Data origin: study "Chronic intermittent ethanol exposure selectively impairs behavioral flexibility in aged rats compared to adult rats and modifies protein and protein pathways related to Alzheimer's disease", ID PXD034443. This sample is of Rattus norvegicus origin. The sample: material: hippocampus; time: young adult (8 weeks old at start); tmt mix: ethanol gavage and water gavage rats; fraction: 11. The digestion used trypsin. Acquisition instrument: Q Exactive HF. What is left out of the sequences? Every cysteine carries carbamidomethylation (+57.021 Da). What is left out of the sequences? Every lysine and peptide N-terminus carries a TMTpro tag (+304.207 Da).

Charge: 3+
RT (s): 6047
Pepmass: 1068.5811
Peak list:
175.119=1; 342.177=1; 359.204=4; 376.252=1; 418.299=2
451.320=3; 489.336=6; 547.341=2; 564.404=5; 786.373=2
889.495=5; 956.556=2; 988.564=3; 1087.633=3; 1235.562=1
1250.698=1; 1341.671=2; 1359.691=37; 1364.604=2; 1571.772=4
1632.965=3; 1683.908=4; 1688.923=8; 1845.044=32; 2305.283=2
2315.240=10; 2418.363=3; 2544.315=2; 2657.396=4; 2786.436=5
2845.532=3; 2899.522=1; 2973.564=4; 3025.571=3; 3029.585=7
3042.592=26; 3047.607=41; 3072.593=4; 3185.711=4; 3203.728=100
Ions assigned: 175.12 -> y1 +R, 359.20 -> y3 +PS, 786.37 -> y7, 1359.69 -> y12, 1571.77 -> y14 +PD, 2315.24 -> y20, 2544.32 -> y22 +ND, 2657.40 -> y23 +L, 2786.44 -> y24 +E, 418.30 -> b1 +L, 547.34 -> b2 +E, 889.50 -> b5 +LND, 988.56 -> b6 +V, 1087.63 -> b7 +V, 1250.70 -> b8 +Y, 1632.97 -> b11 +LIR, 1845.04 -> b13 +PD, 2305.28 -> b17, 2418.36 -> b18 +L, 2845.53 -> b22, 342.18 -> y3-17, 1341.67 -> y12-18, 3203.73 -> precursor
Interpretation: LELNDVVYLIRPDPLSYLPNSEPSR
ID confidence: 99%
Modifications: only the fixed ones | Formula: C139[13C]7H232N34[15N]2O44 | Calculated monoisotopic mass: 3202.7199 Da | Error: +0.5 ppm | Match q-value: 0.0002 | Protein's organism: Rattus norvegicus | Precursor neutral mass: 3202.721 Da | Residues whose order the peaks leave open: N4-D5, L9-R11, P12-D13, P14-Y17, P19-E22, P23-S24